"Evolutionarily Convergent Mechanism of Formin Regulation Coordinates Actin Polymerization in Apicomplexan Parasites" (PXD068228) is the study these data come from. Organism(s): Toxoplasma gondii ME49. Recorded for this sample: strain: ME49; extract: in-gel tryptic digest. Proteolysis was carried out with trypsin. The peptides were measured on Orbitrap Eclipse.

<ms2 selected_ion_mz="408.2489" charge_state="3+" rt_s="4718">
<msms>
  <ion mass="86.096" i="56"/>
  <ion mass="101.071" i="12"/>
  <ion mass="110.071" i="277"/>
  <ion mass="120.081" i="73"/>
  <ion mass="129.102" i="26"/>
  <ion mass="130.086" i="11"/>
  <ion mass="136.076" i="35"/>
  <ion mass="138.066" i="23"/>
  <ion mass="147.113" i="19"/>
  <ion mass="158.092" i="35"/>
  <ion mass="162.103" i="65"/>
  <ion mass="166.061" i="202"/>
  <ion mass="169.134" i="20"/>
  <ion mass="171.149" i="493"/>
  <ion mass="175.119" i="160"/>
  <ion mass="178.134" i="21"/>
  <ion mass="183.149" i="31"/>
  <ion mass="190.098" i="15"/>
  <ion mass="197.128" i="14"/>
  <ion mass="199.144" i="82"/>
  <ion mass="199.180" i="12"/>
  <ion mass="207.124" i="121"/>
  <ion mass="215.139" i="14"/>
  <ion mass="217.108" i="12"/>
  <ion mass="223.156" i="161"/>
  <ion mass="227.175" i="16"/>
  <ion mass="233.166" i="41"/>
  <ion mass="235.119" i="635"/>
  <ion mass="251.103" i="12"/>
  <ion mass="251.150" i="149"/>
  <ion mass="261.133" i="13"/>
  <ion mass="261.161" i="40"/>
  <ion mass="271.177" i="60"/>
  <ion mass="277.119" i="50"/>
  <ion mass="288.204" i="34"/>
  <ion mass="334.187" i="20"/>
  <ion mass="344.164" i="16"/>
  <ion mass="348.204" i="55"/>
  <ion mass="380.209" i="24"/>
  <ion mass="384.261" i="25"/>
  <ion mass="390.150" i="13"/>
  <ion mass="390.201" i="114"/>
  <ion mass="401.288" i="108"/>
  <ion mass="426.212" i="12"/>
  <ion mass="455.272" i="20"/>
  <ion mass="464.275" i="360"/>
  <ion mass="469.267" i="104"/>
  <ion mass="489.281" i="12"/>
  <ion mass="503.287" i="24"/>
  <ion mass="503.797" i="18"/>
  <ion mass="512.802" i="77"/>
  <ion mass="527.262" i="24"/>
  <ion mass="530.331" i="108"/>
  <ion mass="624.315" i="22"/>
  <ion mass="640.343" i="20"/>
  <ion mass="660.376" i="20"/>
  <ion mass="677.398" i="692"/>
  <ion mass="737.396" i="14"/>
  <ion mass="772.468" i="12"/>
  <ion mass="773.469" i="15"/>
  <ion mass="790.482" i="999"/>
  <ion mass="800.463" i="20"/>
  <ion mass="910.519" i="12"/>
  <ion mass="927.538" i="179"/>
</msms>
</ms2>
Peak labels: 175.119 y1, 288.204 y2, 401.288 y3, 530.331 y4, 677.398 y5, 790.482 y6, 927.538 y7, 464.275 y7²⁺, 512.802 y8²⁺, 199.144 b2, 158.092 y1-NH3, 271.177 y2-NH3, 384.261 y3-NH3, 660.376 y5-NH3, 772.468 y6-H2O, 910.519 y7-NH3, 455.272 y7-H2O²⁺, 503.797 y8-H2O²⁺, 171.149 a2, 169.134 internal-VP-CO, 197.128 internal-VP, 199.180 internal-IL-CO, 207.124 internal-PH-CO, 223.156 internal-HL-CO, 227.175 internal-IL, 233.166 internal-LF-CO, 235.119 internal-PH, 251.150 internal-HL, 261.161 internal-LF, 277.119 internal-FE, 334.187 internal-VPH, 348.204 internal-PHL, 390.201 internal-LFE, 503.287 internal-LFEI, 527.262 internal-HLFE, 624.315 internal-PHLFE, 737.396 internal-PHLFEI, 86.096 immonium L/I, 110.071 immonium H, 120.081 immonium F
Top hit: VVPHLFEILR - almost certain
Mods: none
Error: +1.2 ppm
Intensity explained: 88%
Cleavages seen: 8 of 9
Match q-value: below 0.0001
Source protein: Elongation of fatty acids protein (TGME49_205350, A0A125YTU8)
Residues: 112-121
Species: Toxoplasma gondii